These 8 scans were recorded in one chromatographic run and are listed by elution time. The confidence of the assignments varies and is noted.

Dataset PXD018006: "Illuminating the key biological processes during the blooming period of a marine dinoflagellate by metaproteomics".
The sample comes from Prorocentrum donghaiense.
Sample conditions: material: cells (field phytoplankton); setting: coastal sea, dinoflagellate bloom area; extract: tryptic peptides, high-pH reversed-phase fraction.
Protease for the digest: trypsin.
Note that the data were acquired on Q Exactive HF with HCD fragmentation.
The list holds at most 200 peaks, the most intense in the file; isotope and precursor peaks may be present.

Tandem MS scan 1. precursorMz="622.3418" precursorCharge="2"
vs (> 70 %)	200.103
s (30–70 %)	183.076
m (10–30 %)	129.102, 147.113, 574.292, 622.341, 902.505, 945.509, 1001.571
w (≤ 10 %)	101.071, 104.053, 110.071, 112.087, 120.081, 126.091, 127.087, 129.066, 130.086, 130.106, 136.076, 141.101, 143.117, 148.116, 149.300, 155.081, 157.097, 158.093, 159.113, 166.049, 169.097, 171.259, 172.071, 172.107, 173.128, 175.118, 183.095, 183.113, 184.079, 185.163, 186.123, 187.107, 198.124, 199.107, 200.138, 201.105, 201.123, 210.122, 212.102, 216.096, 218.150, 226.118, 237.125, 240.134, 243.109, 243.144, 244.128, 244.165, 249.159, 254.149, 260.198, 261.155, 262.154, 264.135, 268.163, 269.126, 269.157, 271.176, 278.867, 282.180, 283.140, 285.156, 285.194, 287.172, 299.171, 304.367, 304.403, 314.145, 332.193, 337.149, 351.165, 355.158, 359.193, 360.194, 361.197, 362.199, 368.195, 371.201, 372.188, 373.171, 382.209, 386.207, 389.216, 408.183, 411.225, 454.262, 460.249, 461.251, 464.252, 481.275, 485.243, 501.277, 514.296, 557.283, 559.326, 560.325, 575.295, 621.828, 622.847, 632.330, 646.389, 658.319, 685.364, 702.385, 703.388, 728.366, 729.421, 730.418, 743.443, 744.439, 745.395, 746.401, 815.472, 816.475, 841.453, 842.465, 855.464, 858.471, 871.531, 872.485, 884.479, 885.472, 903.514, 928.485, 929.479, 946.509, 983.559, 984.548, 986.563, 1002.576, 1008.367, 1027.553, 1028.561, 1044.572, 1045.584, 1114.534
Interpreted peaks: 101.071 Q immonium, 129.102 y1-H2O, 130.086 y1-NH3, 130.106 y1-H2O M+1, 147.113 y1, 148.116 y1 M+1, 159.113 internal VS-CO, 169.097 internal VS-H2O, 172.107 a2, 173.128 internal SL-CO, 183.076 b2-NH3, 183.113 internal SL-H2O, 184.079 b2-NH3 M+1, 187.107 internal VS, 200.103 b2, 201.105 b2 M+1, 201.123 internal SL, 243.109 internal QN, 243.144 y2-H2O, 244.128 y2-NH3, 261.155 y2, 271.176 a3, 285.194 internal LK[+43.0058], 299.171 b3, 314.145 internal NAQ, 368.195 b4-H2O, 371.201 y3-H2O, 372.188 y3-NH3, 386.207 b4, 389.216 y3, 460.249 y4, 461.251 y4 M+1, 464.252 y8-H2O++, 481.275 b5-H2O, 485.243 internal K[+43.0058]NAQ, 574.292 y5, 575.295 y5 M+1, 622.341 p++, 622.847 p++ M+1, 728.366 y6-NH3, 745.395 y6, 746.401 y6 M+1, 841.453 y7-NH3, 855.464 b8, 858.471 y7, 928.485 y8-NH3, 945.509 y8, 946.509 y8 M+1, 1027.553 y9-NH3, 1028.561 y9-NH3 M+1, 1044.572 y9, 1045.584 y9 M+1
Peptide: AQVSLK[+43.0058]NAQNK
Estimated confidence: good, 90%
Other contenders: n/a
Error: +0.8 ppm

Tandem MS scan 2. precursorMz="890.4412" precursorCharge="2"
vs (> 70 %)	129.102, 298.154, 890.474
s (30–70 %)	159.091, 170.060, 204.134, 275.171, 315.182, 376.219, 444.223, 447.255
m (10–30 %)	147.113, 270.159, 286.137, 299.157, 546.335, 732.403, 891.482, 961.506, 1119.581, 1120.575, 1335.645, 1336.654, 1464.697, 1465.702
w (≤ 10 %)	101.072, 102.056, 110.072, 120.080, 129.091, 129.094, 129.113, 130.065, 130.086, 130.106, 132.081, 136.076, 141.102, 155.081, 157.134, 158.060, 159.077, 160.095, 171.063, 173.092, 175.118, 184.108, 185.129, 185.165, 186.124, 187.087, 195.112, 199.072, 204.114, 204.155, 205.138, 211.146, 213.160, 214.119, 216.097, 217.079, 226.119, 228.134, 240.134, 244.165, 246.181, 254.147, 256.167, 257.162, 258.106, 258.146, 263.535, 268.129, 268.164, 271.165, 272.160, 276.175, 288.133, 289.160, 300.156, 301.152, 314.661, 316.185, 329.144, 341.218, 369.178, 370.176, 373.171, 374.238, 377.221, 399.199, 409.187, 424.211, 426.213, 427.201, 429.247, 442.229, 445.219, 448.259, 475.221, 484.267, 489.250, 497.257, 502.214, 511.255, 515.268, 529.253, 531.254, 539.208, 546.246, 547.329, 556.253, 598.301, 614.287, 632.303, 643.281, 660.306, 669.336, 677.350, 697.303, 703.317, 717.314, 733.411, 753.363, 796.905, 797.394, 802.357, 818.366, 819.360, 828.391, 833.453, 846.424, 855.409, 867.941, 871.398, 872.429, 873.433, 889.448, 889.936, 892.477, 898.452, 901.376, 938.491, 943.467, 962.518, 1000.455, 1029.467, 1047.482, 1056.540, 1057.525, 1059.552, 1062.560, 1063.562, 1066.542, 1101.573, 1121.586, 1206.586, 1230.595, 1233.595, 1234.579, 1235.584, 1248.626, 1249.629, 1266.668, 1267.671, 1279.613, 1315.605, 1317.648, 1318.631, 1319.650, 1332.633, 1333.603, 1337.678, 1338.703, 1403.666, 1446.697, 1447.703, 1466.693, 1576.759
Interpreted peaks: 102.056 E immonium, 129.102 y1-H2O, 130.086 y1-NH3, 147.113 y1, 155.081 internal TA-H2O, 159.077 internal GT, 159.091 W immonium, 160.095 W immonium M+1, 173.092 internal TA, 186.124 y2-H2O, 204.134 y2, 205.138 y2 M+1, 254.147 internal VAT-H2O, 257.162 y3-H2O, 258.146 y3-NH3, 272.160 internal VAT, 275.171 y3, 276.175 y3 M+1, 288.133 internal TW, 298.154 b2-NH3, 299.157 b2-NH3 M+1, 301.152 internal ATAG, 315.182 b2, 316.185 b2 M+1, 376.219 y4, 377.221 y4 M+1, 426.213 b3-H2O, 427.201 b3-NH3, 429.247 y5-H2O, 444.223 b3, 447.255 y5, 448.259 y5 M+1, 531.254 b4, 546.335 y6, 632.303 a5, 643.281 b5-NH3, 660.306 b5, 717.314 b6, 732.403 y7, 733.411 y7 M+1, 796.905 y16++, 818.366 b7, 833.453 y8, 871.398 b8-H2O, 889.936 p++, 961.506 y10, 962.518 y10 M+1, 1029.467 b10-H2O, 1047.482 b10, 1062.560 y11, 1063.562 y11 M+1, 1101.573 y12-H2O, 1119.581 y12, 1120.575 y12 M+1, 1121.586 y12 M+2, 1230.595 y13-H2O, 1248.626 y13, 1249.629 y13 M+1, 1315.605 b12-NH3, 1317.648 y14-H2O, 1318.631 y14-NH3, 1332.633 b12, 1335.645 y14, 1336.654 y14 M+1, 1403.666 b13, 1446.697 y15-H2O, 1447.703 y15-H2O M+1, 1464.697 y15, 1465.702 y15 M+1, 1466.693 y15 M+2
Peptide: WKESEGTAGTWVATAGK with an M+1 precursor
Estimated confidence: firm, 99%
Other contenders: n/a
Protein: Calreticulin (PCOR1329_LOCUS48656, A0ABN9UHU1)

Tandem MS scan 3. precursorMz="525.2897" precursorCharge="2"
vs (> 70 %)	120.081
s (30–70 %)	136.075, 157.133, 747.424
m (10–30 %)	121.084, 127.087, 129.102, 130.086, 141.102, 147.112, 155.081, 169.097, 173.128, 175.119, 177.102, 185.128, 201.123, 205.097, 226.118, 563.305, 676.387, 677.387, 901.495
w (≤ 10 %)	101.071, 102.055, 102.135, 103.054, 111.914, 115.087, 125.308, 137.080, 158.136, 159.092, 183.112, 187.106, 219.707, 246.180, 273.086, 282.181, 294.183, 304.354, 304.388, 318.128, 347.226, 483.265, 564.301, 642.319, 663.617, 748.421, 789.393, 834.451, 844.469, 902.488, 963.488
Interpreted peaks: 102.055 E immonium, 120.081 F immonium, 121.084 F immonium M+1, 127.087 internal GP-CO, 129.102 y1-H2O, 130.086 y1-NH3, 141.102 internal PA-CO, 147.112 y1, 155.081 internal GP, 157.133 internal AL-CO, 158.136 internal AL-CO M+1, 169.097 internal PA, 173.128 internal LS-CO, 177.102 a2, 183.112 internal LS-H2O, 185.128 internal AL, 201.123 internal LS, 205.097 b2, 226.118 internal GPA, 246.180 y2, 282.181 internal PAL, 318.128 internal SET, 347.226 y3, 563.305 y5, 676.387 y6, 677.387 y6 M+1, 747.424 y7, 748.421 y7 M+1, 844.469 y8, 901.495 y9
Peptide: FGPALSETVK with an M+1 precursor
Estimated confidence: firm, 99%
Other contenders: n/a
Protein: Uncharacterized protein (PCOR1329_LOCUS15299, A0ABN9QY62)

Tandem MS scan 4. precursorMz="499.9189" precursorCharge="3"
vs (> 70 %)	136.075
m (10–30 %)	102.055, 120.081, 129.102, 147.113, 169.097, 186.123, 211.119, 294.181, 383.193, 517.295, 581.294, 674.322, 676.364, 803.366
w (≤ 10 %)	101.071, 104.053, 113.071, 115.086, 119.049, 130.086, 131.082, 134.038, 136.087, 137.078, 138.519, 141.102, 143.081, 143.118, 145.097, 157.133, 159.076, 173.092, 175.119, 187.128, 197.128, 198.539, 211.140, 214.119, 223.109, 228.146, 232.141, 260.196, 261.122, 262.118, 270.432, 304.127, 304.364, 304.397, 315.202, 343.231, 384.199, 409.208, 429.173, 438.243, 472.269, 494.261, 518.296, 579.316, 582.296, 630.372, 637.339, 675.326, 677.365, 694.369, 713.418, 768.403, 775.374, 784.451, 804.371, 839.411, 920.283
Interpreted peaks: 102.055 E immonium, 104.053 M immonium, 120.081 F immonium, 129.102 y1-H2O, 130.086 y1-NH3, 147.113 y1, 211.119 b2-NH3, 228.146 b2, 260.196 y2, 343.231 y3-CH4SO, 472.269 b4, 494.261 y4, 517.295 y5-CH4SO, 518.296 y5-CH4SO M+1, 581.294 y5, 582.296 y5 M+1, 674.322 b6, 675.326 b6 M+1, 676.364 y6-H2O, 677.365 y6-H2O M+1, 694.369 y6, 775.374 a7, 803.366 b7, 804.371 b7 M+1
Peptide: ARPFSDELSSM[+15.9949]IK with an M+1 precursor
Estimated confidence: firm, 99%
Other contenders: n/a

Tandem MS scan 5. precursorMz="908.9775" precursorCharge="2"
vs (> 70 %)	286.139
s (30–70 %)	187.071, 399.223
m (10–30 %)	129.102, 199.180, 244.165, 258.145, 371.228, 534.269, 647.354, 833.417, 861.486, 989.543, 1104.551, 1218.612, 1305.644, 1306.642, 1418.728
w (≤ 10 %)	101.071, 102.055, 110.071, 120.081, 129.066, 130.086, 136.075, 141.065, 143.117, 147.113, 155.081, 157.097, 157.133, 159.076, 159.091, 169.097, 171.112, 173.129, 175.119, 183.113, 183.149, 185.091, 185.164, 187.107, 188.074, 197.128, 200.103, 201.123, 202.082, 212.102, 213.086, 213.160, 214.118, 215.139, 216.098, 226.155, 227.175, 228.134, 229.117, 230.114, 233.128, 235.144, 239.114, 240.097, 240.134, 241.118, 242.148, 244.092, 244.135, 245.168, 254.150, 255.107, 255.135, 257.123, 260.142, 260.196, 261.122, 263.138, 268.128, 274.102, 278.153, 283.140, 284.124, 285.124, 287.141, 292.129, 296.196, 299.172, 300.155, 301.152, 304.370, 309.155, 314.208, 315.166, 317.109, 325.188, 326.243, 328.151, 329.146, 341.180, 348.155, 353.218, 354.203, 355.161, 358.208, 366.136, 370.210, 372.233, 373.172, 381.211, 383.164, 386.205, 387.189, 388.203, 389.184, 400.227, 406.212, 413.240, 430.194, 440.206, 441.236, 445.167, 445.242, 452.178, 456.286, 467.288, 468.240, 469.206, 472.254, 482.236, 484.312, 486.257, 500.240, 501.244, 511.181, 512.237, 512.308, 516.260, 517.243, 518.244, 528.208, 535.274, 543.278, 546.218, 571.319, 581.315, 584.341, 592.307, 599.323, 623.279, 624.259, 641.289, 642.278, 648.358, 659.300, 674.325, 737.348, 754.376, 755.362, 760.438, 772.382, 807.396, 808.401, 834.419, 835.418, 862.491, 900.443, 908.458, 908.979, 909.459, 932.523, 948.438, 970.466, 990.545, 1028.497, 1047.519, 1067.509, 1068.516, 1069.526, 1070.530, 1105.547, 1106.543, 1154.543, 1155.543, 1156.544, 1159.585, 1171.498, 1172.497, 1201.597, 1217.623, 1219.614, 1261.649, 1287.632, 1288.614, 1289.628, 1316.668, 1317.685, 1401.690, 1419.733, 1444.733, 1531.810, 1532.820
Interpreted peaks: 102.055 E immonium, 175.119 y1, 214.118 b3, 283.140 b4-H2O, 301.152 b4, 472.254 a7, 482.236 b7-H2O, 500.240 b7, 501.244 b7 M+1, 571.319 a8, 581.315 b8-H2O, 599.323 b8, 833.417 y7, 834.419 y7 M+1, 835.418 y7 M+2, 948.438 y8, 1047.519 y9, 1104.551 y10, 1105.547 y10 M+1, 1106.543 y10 M+2, 1217.623 y11, 1316.668 y12, 1444.733 y14
Peptide: GGVSAGAVLGVDPSTEMLR with an M+1 precursor
Estimated confidence: tentative, 40%
Other contenders: another sequence or form - tentative, 60%

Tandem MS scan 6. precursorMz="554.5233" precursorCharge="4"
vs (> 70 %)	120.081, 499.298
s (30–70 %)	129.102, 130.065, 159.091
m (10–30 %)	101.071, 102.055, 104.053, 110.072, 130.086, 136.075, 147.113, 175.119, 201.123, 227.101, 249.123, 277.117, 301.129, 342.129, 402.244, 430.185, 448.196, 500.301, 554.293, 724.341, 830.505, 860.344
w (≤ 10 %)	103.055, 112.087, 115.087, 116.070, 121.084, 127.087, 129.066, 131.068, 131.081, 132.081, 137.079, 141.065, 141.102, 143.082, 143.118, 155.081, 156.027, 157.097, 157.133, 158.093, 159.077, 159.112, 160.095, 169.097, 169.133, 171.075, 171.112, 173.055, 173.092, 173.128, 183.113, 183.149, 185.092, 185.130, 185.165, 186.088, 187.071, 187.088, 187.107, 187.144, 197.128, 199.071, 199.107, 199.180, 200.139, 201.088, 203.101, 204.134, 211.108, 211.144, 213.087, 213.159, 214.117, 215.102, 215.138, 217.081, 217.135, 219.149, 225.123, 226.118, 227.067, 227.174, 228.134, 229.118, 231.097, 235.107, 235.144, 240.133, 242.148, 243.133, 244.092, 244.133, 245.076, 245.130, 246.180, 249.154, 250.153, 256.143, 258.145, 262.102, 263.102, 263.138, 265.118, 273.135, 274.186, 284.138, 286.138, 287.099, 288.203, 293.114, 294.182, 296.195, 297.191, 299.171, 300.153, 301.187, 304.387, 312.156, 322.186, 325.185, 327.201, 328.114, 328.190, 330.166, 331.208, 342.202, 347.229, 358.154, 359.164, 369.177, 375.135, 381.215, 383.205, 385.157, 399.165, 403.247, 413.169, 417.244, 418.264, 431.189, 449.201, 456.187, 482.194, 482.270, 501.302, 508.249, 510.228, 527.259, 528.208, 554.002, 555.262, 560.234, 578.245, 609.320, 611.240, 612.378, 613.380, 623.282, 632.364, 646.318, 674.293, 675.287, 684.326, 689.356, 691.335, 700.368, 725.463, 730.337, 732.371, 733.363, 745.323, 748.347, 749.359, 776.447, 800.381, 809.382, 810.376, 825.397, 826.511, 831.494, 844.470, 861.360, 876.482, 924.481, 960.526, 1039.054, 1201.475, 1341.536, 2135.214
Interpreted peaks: 101.071 internal AG-CO, 102.055 E immonium, 110.072 H immonium, 112.087 R-NH3 immonium, 120.081 F immonium, 121.084 F immonium M+1, 129.066 internal AG, 129.102 internal GV-CO, 136.075 Y immonium, 137.079 Y immonium M+1, 141.102 internal PA-CO, 157.097 internal GV, 158.093 y1-NH3, 159.077 internal AD-CO, 159.091 W immonium, 160.095 W immonium M+1, 169.097 internal PA, 173.092 internal EA-CO, 175.119 y1, 183.149 internal IP-CO, 185.092 internal DP-CO, 187.071 internal AD, 187.144 internal TL-CO, 197.128 internal TL-H2O, 199.107 internal PE-CO, 199.180 internal LI-CO, 201.088 internal EA, 211.144 internal IP, 213.087 internal DP, 215.138 internal TL, 217.081 internal ED-CO, 226.118 internal PAG, 227.067 internal ED-H2O, 227.101 internal PE, 227.174 internal LI, 228.134 internal AGV, 245.076 internal ED, 250.153 y5++, 273.135 a2, 274.186 y2, 301.129 b2, 325.185 internal PAGV, 331.208 y3, 342.129 internal DPE, 402.244 y4, 403.247 y4 M+1, 430.185 b3-H2O, 431.189 b3-H2O M+1, 448.196 b3, 449.201 b3 M+1, 482.270 y5-NH3, 499.298 y5, 500.301 y5 M+1, 501.302 y5 M+2, 528.208 internal PEDW, 612.378 y6, 613.380 y6 M+1, 674.293 b5, 725.463 y7, 745.323 b6, 826.511 y8, 860.344 b7, 1201.475 b10
Peptide: HYFPEADPEDWTLIPAGVR with an M+2 precursor
Estimated confidence: firm, 99%
Other contenders: n/a
Protein: Malate dehydrogenase (quinone) (PCOR1329_LOCUS59276, A0ABN9VLV4)

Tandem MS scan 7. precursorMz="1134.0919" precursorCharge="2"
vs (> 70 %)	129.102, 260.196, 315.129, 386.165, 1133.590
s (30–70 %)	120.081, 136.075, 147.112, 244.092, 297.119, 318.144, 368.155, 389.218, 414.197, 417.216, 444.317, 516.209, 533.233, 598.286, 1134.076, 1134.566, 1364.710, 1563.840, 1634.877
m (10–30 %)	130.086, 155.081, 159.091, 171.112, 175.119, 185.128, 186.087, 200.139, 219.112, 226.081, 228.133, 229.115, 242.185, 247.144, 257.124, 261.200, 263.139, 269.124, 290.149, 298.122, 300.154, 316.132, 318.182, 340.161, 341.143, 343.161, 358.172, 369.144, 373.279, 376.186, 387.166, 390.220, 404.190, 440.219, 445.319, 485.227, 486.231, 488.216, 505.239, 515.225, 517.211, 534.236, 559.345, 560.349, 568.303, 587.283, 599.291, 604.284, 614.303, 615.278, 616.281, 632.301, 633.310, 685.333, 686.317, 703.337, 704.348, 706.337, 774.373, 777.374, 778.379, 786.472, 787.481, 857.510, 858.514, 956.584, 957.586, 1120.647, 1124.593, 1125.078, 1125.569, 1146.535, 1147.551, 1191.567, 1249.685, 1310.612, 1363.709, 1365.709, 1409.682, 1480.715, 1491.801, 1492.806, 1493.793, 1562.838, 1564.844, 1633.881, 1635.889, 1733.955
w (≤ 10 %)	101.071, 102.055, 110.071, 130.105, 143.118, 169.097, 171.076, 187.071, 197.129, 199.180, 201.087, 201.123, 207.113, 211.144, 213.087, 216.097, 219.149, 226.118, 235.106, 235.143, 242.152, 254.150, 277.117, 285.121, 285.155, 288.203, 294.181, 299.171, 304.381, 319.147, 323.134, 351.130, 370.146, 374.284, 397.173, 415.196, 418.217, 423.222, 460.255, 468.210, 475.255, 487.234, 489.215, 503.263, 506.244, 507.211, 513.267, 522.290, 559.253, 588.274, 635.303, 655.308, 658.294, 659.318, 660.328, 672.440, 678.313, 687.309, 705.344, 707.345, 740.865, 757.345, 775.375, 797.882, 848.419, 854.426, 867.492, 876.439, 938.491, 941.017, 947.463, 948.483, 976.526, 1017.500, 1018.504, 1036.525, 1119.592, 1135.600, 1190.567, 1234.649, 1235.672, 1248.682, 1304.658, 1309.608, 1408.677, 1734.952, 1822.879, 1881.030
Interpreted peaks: 102.055 a1, 120.081 F immonium, 129.102 y1-H2O, 130.086 y1-NH3, 130.105 y1-H2O M+1, 136.075 Y immonium, 143.118 internal VA-CO, 147.112 y1, 171.112 internal VA, 185.128 internal AI, 186.087 internal NA, 187.071 internal DA, 200.139 internal AK, 201.123 internal ID-CO, 216.097 a2, 219.112 internal AF, 219.149 internal FV-CO, 226.081 b2-H2O, 228.133 internal NI, 229.115 internal ID, 235.143 internal YV-CO, 242.185 y2-H2O, 244.092 b2, 247.144 internal FV, 257.124 internal NAA, 260.196 y2, 261.200 y2 M+1, 263.139 internal YV, 285.155 internal VAN, 290.149 internal AAF, 297.119 b3-H2O, 298.122 b3-H2O M+1, 299.171 internal ANI, 300.154 internal IDA, 315.129 b3, 316.132 b3 M+1, 318.182 internal AFV, 343.161 internal NID, 358.172 a4, 368.155 b4-H2O, 369.144 b4-NH3, 370.146 b4-NH3 M+1, 373.279 y3, 374.284 y3 M+1, 386.165 b4, 387.166 b4 M+1, 389.218 internal AAFV, 390.220 internal AAFV M+1, 404.190 internal NAAF, 414.197 internal ANID, 444.317 y4, 445.319 y4 M+1, 505.239 a5, 506.244 a5 M+1, 507.211 internal DEYV, 515.225 b5-H2O, 516.209 b5-NH3, 517.211 b5-NH3 M+1, 533.233 b5, 534.236 b5 M+1, 559.345 y5, 560.349 y5 M+1, 615.278 b6-NH3, 616.281 b6-NH3 M+1, 632.301 b6, 633.310 b6 M+1, 655.308 b12++, 685.333 b7-H2O, 686.317 b7-NH3, 703.337 b7, 757.345 b8-NH3, 774.373 b8, 775.375 b8 M+1, 786.472 y7, 787.481 y7 M+1, 857.510 y8, 858.514 y8 M+1, 956.584 y9, 957.586 y9 M+1, 1017.500 b10, 1018.504 b10 M+1, 1124.593 p-NH3++, 1146.535 b11, 1248.682 y11, 1249.685 y11 M+1, 1309.608 b12, 1310.612 b12 M+1, 1363.709 y12, 1364.710 y12 M+1, 1365.709 y12 M+2, 1408.677 b13, 1409.682 b13 M+1, 1491.801 y13, 1492.806 y13 M+1, 1562.838 y14, 1563.840 y14 M+1, 1564.844 y14 M+2, 1633.881 y15, 1634.877 y15 M+1, 1635.889 y15 M+2
Peptide: ENAAFVAAKDEYVANIDAILK with an M+2 precursor
Estimated confidence: firm, 99%
Other contenders: n/a
Protein: Uncharacterized protein (PCOR1329_LOCUS66433, A0ABN9WDR3)

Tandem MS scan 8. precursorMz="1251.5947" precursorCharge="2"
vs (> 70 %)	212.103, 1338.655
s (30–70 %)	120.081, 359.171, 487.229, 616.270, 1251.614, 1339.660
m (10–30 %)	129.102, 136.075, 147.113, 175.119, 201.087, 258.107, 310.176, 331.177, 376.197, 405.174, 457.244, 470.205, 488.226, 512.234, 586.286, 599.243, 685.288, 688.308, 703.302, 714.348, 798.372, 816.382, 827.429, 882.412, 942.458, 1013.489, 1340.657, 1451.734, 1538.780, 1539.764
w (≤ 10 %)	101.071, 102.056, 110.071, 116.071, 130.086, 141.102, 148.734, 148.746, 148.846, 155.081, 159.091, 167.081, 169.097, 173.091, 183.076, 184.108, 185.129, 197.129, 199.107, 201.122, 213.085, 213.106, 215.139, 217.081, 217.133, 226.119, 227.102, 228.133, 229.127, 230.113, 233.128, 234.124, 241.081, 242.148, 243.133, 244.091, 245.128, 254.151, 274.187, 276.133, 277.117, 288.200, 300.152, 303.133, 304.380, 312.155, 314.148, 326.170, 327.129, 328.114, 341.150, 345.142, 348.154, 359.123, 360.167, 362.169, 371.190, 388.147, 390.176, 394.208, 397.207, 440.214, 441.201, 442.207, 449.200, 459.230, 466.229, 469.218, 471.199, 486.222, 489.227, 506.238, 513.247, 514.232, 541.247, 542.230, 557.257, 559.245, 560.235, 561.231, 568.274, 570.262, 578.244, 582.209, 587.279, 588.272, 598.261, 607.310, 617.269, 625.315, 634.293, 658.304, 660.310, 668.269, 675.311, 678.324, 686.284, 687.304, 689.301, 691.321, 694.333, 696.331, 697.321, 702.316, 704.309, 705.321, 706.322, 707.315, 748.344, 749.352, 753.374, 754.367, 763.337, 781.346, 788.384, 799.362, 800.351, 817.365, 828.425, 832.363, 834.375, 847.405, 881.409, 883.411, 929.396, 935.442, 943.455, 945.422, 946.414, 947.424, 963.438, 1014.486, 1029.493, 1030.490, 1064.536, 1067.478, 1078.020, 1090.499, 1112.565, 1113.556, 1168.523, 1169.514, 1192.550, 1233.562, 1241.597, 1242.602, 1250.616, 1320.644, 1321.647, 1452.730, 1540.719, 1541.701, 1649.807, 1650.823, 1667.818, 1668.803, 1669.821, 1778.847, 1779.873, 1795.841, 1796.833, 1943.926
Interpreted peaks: 101.071 Q immonium, 102.056 a1, 120.081 F immonium, 129.102 y1-H2O, 130.086 y1-NH3, 136.075 Y immonium, 147.113 y1, 173.091 a2, 183.076 b2-H2O, 184.108 internal PN-CO, 199.107 internal PE-CO, 201.087 b2, 201.122 internal SL, 212.103 internal PN, 213.106 internal PN M+1, 217.081 internal ES, 217.133 internal FP-CO, 227.102 internal PE, 230.113 internal QE-CO, 242.148 internal LQ, 245.128 internal FP, 258.107 internal QE, 276.133 internal FQ, 277.117 internal EF, 300.152 internal EVA, 310.176 y2, 326.170 internal PEV, 327.129 internal QES-H2O, 345.142 internal QES, 348.154 b3, 359.171 internal FPN, 371.190 internal LQE, 390.176 internal NFQ, 397.207 internal PEVA, 405.174 internal FQE, 440.214 y3-NH3, 457.244 y3, 486.222 internal DLQE, 487.229 internal PNFQ, 506.238 internal FPNF, 512.234 internal PEVAD, 541.247 b5-H2O, 542.230 b5-NH3, 559.245 b5, 568.274 y4-H2O, 586.286 y4, 616.270 internal PNFQE, 617.269 internal PNFQE M+1, 625.315 internal PEVADL, 678.324 a6, 688.308 b6-H2O, 689.301 b6-NH3, 696.331 y5-H2O, 697.321 y5-NH3, 703.302 internal PNFQES, 704.309 internal PNFQES M+1, 706.322 b6, 714.348 y5, 816.382 b7-H2O, 817.365 b7-NH3, 827.429 y6, 828.425 y6 M+1, 834.375 b7, 942.458 y7, 943.455 y7 M+1, 945.422 b8-H2O, 963.438 b8, 1013.489 y8, 1014.486 y8 M+1, 1112.565 y9, 1241.597 y10, 1242.602 y10 M+1, 1320.644 y11-H2O, 1321.647 y11-H2O M+1, 1338.655 y11, 1339.660 y11 M+1, 1340.657 y11 M+2, 1451.734 y12, 1452.730 y12 M+1, 1538.780 y13, 1541.701 b14-H2O, 1649.807 y14-H2O, 1650.823 y14-H2O M+1, 1667.818 y14, 1778.847 y15-NH3, 1795.841 y15, 1796.833 y15 M+1
Peptide: EAFPNFQESLPEVADLQEFYK with an M+1 precursor
Estimated confidence: fair, 75%
Other contenders: EAFPNFQ[+0.9840]ESLPEVADLQEFYK - speculative, 25%
A deamidated peptide is hard to tell from a heavier isotope of the unmodified one.
Protein: arginine--tRNA ligase (PCOR1329_LOCUS47273, A0ABN9UCA8)